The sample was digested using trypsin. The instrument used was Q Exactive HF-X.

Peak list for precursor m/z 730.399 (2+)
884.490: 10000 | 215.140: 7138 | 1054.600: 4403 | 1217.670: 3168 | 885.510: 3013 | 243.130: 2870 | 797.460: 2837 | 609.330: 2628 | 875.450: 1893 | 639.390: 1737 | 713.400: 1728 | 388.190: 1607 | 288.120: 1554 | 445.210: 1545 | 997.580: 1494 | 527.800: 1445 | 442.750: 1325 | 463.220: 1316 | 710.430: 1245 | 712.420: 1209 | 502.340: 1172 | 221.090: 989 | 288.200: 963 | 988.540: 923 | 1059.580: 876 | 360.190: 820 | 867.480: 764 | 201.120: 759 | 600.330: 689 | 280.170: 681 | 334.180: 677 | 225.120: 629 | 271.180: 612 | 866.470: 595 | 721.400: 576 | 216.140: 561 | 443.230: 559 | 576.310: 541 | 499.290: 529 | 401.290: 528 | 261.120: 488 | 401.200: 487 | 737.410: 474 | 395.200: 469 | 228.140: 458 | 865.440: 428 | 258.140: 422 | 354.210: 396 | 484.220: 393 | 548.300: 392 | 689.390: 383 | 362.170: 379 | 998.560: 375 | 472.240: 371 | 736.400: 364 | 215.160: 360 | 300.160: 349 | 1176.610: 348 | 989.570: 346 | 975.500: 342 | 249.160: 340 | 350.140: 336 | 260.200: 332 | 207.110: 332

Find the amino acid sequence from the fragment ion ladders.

The precursor is at m/z 730.399, its charge is 2+, and its neutral mass is 1458.783 Da.

For the y series, read from the C-terminus and start from water plus a proton (19.018):
y2 288.200: +269.182 = a mass that would fit L/I + R
y3 401.290: +113.090 = L/I
y4 502.340: +101.050 = T
y5 639.390: +137.050 = H
y6 710.430: +71.040 = A
y7 797.460: +87.030 = S
y8 884.490: +87.030 = S
y9 997.580: +113.090 = L/I
y10 1054.600: +57.020 = G
y11 1217.670: +163.070 = Y
Step from the final y ion to the whole peptide (MH+): 242.12 = a mass that would fit E + L/I, or K + N, or N + Q

b series, N-terminal residue first, counted from a proton (1.007):
b2 243.130: +242.123 = a mass that would fit E + L/I, or K + N
b4 463.220: +220.090 = a mass that would fit G + Y
b5 576.310: +113.090 = L/I

Sequence with mass gaps: (242.123 Da)YGLSSAHTL(269.182 Da). Mass does not tell L from I, so L stands for either.

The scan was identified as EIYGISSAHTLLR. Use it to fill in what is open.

- EI: calculated 242.127, observed 242.123
- LR: calculated 269.185, observed 269.182
The peptide's calculated mass is 1458.783 Da.

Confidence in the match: secure, 99%
Fragment annotation:
y2	288.200
y3	401.290
y4	502.340
y5	639.390
y6	710.430
y7	797.460
y8	884.490
y8²⁺	442.750
y9	997.580
y9²⁺	499.290
y10	1054.600
y10²⁺	527.800
y11	1217.670
y11²⁺	609.330
b2	243.130
b4	463.220
b5	576.310
y2-NH3	271.180
y8-H2O	866.470
y8-NH3	867.480
y11-H2O²⁺	600.330
b2-H2O	225.120
b3-H2O	388.190
b4-H2O	445.210
a2	215.140
precursor-H2O²⁺	721.400
int(YG)	221.090